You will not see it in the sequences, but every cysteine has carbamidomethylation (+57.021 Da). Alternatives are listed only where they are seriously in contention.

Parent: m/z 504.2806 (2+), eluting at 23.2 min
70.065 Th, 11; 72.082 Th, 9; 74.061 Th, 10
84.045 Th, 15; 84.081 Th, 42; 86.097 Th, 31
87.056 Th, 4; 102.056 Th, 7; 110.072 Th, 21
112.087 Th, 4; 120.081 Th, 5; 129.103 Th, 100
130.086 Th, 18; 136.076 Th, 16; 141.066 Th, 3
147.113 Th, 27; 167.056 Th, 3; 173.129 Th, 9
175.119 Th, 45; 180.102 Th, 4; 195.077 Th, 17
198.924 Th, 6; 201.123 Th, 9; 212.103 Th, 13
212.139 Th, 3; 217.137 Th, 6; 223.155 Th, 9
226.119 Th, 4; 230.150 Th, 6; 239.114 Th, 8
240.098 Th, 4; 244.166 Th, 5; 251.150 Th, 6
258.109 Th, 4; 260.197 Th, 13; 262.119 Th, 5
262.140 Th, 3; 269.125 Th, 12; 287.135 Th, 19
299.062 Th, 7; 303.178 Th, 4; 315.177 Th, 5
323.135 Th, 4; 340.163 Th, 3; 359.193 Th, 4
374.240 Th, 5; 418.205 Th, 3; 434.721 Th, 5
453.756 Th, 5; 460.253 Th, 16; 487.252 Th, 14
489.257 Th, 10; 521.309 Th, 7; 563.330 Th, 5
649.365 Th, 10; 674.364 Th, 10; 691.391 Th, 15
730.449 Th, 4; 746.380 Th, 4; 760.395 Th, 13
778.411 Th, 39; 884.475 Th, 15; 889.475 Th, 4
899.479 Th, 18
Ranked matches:
1. TKEQFNLK (0.99)
Precursor mass error: +1.9 ppm
Intensity explained: 50%
Bonds covered: 7 of 7
Neutral mass: 1006.547 Da
Labelled peaks: a1 (74.06); immonium E-H2O (84.05); immonium K-NH3 (84.08); immonium L/I (86.10); immonium N (87.06); immonium E (102.06); immonium F (120.08); y1-H2O (129.10); y1-NH3 (130.09); y1 (147.11); b2-H2O (212.14); b2 (230.15); y2 (260.20); b3 (359.19); y3 (374.24); y7^2 (453.76); b4 (487.25); y4 (521.31); y5 (649.37); y6-H2O (760.40); y6 (778.41); y7-NH3 (889.48)

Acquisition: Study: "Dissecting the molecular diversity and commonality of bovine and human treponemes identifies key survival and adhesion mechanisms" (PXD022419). Sample details: organism: Treponema phagedenis; material: cell pellet. Proteins were digested with trypsin. The spectra were recorded on Q Exactive.